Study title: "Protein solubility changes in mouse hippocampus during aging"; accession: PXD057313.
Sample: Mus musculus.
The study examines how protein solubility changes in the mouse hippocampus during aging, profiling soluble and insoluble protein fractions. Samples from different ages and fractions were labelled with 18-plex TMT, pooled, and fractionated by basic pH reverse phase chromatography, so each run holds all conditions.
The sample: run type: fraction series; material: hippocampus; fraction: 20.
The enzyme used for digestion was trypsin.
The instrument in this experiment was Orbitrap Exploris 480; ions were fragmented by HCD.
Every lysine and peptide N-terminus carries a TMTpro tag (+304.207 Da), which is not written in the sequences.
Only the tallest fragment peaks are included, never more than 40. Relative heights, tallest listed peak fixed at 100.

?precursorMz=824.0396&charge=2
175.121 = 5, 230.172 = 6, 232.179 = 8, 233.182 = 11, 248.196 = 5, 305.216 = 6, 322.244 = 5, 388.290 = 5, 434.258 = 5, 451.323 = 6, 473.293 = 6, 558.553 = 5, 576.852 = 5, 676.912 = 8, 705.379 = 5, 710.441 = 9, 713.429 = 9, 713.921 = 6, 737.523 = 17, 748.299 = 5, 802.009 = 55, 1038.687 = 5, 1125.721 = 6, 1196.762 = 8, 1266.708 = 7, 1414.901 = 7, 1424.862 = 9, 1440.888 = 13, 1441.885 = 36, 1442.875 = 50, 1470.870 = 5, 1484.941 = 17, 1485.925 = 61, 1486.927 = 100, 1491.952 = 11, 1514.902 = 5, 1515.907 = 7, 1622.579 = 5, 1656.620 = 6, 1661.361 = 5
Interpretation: KTVTSAK [90%]
Chemical formula: C55[13C]21H134N12[15N]6O20 | Precursor mass error: +5.9 ppm | Share of listed intensity explained: 10% | Protein match: Protein bassoon (Bsn, O88737) | Observed mass: 1646.065 Da
Annotation: 737.523 -> b1 | 710.441 -> y4 | 1196.762 -> b6 | 1125.721 -> b5 | 451.323 -> y1 | 305.216 -> whole tag | 1038.687 -> b4